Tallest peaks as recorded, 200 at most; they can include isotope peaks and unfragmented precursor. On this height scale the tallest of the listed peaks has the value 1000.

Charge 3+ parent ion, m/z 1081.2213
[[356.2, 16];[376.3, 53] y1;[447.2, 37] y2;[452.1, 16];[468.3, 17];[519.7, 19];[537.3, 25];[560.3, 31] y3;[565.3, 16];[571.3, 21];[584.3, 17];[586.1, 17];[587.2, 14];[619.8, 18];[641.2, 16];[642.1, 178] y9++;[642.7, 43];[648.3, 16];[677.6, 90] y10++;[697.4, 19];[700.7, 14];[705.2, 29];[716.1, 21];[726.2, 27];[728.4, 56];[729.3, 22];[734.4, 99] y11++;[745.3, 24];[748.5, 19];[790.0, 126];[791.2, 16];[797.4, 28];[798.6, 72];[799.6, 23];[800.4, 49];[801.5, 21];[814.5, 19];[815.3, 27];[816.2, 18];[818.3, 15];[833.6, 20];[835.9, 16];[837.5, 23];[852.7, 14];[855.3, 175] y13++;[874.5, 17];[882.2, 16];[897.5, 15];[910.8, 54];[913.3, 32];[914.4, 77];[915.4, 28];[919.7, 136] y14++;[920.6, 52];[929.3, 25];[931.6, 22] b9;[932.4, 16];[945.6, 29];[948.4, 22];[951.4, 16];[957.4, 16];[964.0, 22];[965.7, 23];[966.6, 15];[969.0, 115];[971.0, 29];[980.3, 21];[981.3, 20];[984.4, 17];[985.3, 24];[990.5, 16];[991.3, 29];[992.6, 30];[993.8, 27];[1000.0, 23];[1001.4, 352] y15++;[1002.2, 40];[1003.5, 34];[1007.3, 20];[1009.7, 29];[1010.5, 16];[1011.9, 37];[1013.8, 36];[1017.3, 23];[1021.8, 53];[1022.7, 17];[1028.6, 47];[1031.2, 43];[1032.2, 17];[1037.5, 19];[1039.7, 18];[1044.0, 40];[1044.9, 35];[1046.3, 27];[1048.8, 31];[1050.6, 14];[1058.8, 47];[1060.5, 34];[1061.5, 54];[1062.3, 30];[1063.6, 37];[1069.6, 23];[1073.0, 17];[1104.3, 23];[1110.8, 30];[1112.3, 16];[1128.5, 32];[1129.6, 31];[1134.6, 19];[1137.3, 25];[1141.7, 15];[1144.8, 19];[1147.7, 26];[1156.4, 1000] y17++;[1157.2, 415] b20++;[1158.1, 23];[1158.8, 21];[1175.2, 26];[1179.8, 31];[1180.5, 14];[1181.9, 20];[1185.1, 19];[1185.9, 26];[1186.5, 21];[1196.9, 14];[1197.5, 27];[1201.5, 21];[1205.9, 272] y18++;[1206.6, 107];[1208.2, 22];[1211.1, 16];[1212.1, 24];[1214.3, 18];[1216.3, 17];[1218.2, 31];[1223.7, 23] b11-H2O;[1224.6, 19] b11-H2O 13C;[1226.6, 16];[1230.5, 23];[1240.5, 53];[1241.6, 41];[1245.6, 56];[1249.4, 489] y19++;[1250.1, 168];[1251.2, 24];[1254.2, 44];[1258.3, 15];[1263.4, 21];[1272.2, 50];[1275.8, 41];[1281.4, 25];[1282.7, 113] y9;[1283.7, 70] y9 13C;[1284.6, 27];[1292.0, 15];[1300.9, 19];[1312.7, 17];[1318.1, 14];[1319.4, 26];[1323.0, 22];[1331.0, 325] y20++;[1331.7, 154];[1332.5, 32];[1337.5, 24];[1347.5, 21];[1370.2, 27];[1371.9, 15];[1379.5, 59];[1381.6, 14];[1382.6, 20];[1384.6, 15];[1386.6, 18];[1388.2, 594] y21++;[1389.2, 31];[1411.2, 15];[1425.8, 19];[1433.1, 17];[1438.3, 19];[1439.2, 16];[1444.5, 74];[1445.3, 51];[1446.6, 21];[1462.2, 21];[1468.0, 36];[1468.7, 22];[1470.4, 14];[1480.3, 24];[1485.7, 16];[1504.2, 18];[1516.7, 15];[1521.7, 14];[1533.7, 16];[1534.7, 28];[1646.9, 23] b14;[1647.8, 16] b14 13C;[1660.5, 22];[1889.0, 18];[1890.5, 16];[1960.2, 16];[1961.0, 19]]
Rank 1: LGLALNYSVFYYEIQNAPEQAC[Carbamidomethyl]HLAK[TMT6plex] [0.99]
Modified residues: carbamidomethylation on C22 and a TMT 6/10/11-plex tag on K26 | Molecular formula: C146[13C]4H226N35[15N]O42S | Calculated monoisotopic mass: 3240.6481 Da | Precursor mass error: -1.8 ppm | Explained intensity: 47% | Backbone bonds with an ion: 16 of 25 | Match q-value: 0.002 | Protein: 14-3-3 protein gamma (YWHAG, P61981) | Residues: 173-198 | Protein's organism: Homo sapiens | Measured neutral mass: 3240.642 Da

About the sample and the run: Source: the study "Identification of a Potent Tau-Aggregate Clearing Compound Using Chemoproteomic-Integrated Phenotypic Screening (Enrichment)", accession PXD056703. Sampled organism(s): Homo sapiens. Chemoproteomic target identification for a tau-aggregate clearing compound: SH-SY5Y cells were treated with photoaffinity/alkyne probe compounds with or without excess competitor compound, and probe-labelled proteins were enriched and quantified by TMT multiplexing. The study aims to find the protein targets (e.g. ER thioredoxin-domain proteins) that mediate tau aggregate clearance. Protein digestion was performed with trypsin. These are CID spectra acquired on Orbitrap Fusion Lumos. Fragment m/z values are accurate only to about 0.5.